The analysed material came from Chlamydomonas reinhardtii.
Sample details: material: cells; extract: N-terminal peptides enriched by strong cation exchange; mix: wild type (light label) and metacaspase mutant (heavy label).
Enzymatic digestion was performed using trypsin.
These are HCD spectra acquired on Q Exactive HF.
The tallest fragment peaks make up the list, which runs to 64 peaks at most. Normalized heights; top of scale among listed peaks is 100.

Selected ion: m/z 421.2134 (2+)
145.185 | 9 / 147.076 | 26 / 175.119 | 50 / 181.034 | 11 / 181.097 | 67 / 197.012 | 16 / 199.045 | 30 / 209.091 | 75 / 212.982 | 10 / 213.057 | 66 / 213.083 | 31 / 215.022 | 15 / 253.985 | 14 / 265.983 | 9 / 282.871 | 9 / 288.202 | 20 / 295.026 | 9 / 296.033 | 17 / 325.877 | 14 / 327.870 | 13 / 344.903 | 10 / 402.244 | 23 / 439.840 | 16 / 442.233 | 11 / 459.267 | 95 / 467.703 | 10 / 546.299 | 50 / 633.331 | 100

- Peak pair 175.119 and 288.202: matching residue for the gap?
  A difference of 113.083 is observed; it matches leucine or isoleucine (L/I), residue mass 113.084.

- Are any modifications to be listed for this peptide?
  Yes, specifically cyclisation to pyroglutamate on the N-terminus.

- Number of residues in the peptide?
  Peptide length = 8 residues.

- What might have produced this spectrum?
  (-17.03)-QPSSGNLR
Estimated confidence: secure, 99%

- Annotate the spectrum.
  175.12 [y1], 181.10 [a2], 209.09 [b2], 288.20 [y2], 402.24 [y3], 459.27 [y4], 546.30 [y5], 633.33 [y6]

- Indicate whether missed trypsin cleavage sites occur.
  None present.

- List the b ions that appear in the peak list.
  b2.

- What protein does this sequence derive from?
  Uncharacterized protein (CHLRE_06g275250v5, A0A2K3DNL9), residues 565 to 572.